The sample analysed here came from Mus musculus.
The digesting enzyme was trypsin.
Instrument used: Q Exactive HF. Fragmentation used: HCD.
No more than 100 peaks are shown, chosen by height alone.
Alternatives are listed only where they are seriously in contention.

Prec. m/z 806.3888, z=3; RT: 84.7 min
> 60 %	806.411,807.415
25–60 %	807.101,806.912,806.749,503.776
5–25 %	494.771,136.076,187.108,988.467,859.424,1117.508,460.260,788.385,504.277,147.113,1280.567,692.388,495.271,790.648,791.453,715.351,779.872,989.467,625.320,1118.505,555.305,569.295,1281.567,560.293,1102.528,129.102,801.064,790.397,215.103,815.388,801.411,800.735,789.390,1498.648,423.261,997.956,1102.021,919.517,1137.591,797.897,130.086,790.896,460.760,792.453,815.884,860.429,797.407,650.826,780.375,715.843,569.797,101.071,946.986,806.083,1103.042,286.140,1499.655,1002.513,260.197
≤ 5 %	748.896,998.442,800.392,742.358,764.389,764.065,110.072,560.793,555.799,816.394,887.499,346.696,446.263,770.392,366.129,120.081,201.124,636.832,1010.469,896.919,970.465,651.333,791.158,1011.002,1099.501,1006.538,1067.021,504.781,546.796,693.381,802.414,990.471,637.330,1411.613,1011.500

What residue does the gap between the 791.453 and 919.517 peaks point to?
A gap of 128.064 fits glutamine (Q), residue mass 128.059.

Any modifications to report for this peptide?
No modifications to list.

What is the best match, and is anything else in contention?
  DVAIRHVQSMYEEAYSDYLK, 0.99

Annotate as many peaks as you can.
147.113 y1, 260.197 y2, 423.261 y3, 625.320 y5, 788.385 y6, 859.424 y7, 988.467 y8, 1117.508 y9, 1280.567 y10, 1411.613 y11, 1498.648 y12, 1102.021 y18++, 215.103 b2, 286.140 b3, 692.388 b6, 346.696 b6++, 791.453 b7, 919.517 b8, 460.260 b8++, 1006.538 b9, 503.776 b9++, 1137.591 b10, 569.295 b10++, 650.826 b11++, 715.351 b12++, 779.872 b13++, 815.388 b14++, 896.919 b15++, 997.956 b17++, 129.102 y1-H2O, 130.086 y1-NH3, 1099.501 y9-H2O, 494.771 b9-H2O++, 560.293 b10-H2O++, 187.108 a2, 800.392 parent-H2O+++, 366.129 internal YSD, 101.071 imm. Q, 110.072 imm. H, 136.076 imm. Y, 460.760 b8++ 13C, 495.271 b9-H2O++ 13C, 504.277 b9++ 13C, 504.781 b9++ 13C2, 560.793 b10-H2O++ 13C, 569.797 b10++ 13C, 651.333 b11++ 13C, 780.375 b13++ 13C, 789.390 y6 13C, 792.453 b7 13C, 815.884 b14++ 13C, 860.429 y7 13C, 989.467 y8 13C, 990.471 y8 13C2, 1102.528 y18++ 13C, 1118.505 y9 13C, 1281.567 y10 13C, 1499.655 y12 13C

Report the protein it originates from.
Tetraspanin-2 (Tspan2, Q922J6), residues 114 to 133.

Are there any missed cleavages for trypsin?
Uncut after R5; total 1.

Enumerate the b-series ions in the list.
b2, b3, b6, b7, b8, b9, b10, b11, b12, b13, b14, b15 and b17.